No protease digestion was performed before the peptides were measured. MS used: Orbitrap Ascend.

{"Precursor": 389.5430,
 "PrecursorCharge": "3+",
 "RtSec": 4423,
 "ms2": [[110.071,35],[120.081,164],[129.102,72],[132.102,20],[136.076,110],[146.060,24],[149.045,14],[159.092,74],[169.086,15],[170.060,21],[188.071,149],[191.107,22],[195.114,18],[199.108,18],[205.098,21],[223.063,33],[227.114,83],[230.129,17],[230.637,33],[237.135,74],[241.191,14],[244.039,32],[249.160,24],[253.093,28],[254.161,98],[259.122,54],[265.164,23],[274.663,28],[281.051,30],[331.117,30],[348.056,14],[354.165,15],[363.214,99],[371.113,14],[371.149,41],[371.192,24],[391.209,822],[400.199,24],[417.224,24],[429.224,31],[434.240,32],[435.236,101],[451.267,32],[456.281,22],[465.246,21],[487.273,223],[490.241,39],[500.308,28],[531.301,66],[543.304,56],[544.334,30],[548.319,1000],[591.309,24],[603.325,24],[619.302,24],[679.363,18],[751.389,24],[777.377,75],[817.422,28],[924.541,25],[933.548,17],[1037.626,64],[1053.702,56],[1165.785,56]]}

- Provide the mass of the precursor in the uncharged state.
  Taking the proton mass 1.00728 off the m/z and then multiplying by 3 gives 1165.607 Da.

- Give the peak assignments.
  132.102 → y1
451.267 → y3
548.319 → y4
274.663 → y4²⁺
679.363 → y5
391.209 → b3
619.302 → b5
434.240 → y3-NH3
227.114 → b2-NH3
363.214 → a3
591.309 → a5
254.161 → int PR
417.224 → int PRY
120.081 → immonium F
136.076 → immonium Y

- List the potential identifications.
  1) SRFPMPRYI: 0.99

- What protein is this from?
  Protein transport protein Sec23A (SEC23A, Q15436), residues 698 to 706.

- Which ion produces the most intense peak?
  Peak at m/z 548.319, assigned y4: the last 4 residues (PRYI), charge 1+.

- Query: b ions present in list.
  b3 and b5.